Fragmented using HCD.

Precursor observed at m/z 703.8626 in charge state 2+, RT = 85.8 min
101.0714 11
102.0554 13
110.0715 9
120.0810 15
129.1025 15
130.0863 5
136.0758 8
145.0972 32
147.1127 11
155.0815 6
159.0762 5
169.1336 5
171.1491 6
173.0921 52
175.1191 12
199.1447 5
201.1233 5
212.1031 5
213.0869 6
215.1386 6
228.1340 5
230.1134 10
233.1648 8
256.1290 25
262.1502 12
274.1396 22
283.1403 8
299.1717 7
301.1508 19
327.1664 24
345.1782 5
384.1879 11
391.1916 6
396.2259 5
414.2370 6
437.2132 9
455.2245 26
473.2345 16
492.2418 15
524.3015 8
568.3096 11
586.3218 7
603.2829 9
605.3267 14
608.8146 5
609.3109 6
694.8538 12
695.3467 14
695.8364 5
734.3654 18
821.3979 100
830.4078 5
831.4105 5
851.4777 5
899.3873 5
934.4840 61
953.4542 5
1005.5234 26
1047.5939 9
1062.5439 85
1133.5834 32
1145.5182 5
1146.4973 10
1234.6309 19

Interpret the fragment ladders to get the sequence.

The precursor at m/z 703.8626 with charge 2+ has a neutral mass of 1405.711 Da.

y ladder as read from the C-terminus, with water plus a proton (19.018) as the base:
y1 175.1191: +156.1013 = R
y2 262.1502: +87.0311 = S
y3 391.1916: +129.0414 = E
y4 492.2418: +101.0502 = T
y5 605.3267: +113.0849 = L/I
y6 734.3654: +129.0387 = E
y7 821.3979: +87.0325 = S
y8 934.4840: +113.0861 = L/I
y9 1005.5234: +71.0394 = A
y10 1062.5439: +57.0205 = G
y11 1133.5834: +71.0395 = A
y12 1234.6309: +101.0475 = T
MH+ - last y ion: 172.09 = tentatively A + T, order unknown

The b series is read from the N-terminus and starts from a proton (1.007):
b2 173.0921: +172.0848 = tentatively A + T, order unknown
b3 274.1396: +101.0475 = T
b4 345.1782: +71.0386 = A
b ion 473.2345: +128.0563 = tentatively Q, or A + G, order unknown
b ion 586.3218: +113.0873 = L/I

From these steps alone: {172.0848}TAGALSELTESR. Any L could be I.

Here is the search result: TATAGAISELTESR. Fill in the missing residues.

172.0848 Da is TA, whose residues add up to 172.085.
Its calculated mass is 1405.705 Da, and the precursor gives 1405.711.

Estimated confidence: near certain
Peak identities: imm(E) 102.0554, a2 145.0972, b2-H2O 155.0815, b2 173.0921, y1 175.1191, internal-IS 201.1233, internal-TAG-H2O 212.1031, internal-LT 215.1386, internal-TAG 230.1134, b3-H2O 256.1290, y2 262.1502, b3 274.1396, internal-ATAG 301.1508, b4-H2O 327.1664, b4 345.1782, b5-H2O 384.1879, y3 391.1916, b6-H2O 455.2245, b6 473.2345, y4 492.2418, b7-H2O 568.3096, b7 586.3218, y5 605.3267, y12-H2O++ 608.8146, y12-NH3++ 609.3109, precursor-H2O++ 694.8538, precursor-NH3++ 695.3467, y6 734.3654, y7 821.3979, y8 934.4840, y9 1005.5234, y10 1062.5439, y11 1133.5834, y12 1234.6309